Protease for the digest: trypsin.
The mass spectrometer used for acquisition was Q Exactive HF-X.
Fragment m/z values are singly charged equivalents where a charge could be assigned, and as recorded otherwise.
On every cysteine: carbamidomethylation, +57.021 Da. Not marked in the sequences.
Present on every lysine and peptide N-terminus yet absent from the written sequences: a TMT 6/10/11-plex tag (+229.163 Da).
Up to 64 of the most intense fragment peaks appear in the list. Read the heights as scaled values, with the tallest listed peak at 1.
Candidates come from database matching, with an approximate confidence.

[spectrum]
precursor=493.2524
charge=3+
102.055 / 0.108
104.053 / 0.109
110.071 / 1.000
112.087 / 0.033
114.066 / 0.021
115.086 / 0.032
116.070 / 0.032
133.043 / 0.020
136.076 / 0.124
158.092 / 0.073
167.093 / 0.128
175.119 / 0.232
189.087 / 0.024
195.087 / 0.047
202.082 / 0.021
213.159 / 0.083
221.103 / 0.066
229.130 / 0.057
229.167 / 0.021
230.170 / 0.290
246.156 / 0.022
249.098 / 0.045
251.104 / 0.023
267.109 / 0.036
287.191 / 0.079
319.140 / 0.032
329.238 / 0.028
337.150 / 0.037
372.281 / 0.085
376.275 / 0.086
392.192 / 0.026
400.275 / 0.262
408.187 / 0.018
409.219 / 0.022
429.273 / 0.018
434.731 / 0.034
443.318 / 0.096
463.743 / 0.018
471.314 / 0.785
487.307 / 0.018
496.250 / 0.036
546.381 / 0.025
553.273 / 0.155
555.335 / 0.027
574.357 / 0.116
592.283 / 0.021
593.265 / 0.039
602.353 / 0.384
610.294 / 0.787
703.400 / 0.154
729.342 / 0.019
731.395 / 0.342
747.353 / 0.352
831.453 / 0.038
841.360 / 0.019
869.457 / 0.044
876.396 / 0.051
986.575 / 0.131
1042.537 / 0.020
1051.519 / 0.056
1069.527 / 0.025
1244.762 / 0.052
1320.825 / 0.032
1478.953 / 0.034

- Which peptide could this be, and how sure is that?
  GLAMEHGGSYAR
Confidence in the match: near certain

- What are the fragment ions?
  imm E (102.055); imm M (104.053); imm H (110.071); imm R-NH3 (112.087); imm Y (136.076); y1-NH3 (158.092); internal HG-CO (167.093); y1 (175.119); internal HG (195.087); internal GGS (202.082); y2-NH3 (229.130); tag ion (230.170); y2 (246.156); internal EH-H2O (249.098); internal SY (251.104); internal EH (267.109); b1 (287.191); a2 (372.281); y3-NH3 (392.192); b2 (400.275); y3 (409.219); b6++ (434.731); a3 (443.318); b3 (471.314); y4 (496.250); y5 (553.273); a4 (574.357); y6-H2O (592.283); y6-NH3 (593.265); b4 (602.353); y6 (610.294); a5 (703.400); y7-H2O (729.342); b5 (731.395); y7 (747.353); y8 (876.396); b9-H2O (1051.519); b9 (1069.527)

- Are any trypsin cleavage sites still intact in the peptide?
  No site was missed.

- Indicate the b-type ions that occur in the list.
  b1, b2, b3, b4, b5, b6 and b9.

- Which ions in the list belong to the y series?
  y1, y2, y3, y4, y5, y6, y7 and y8.

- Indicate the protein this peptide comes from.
  Plasmalemma vesicle-associated protein (PLVAP, Q9BX97), residues 2 to 13.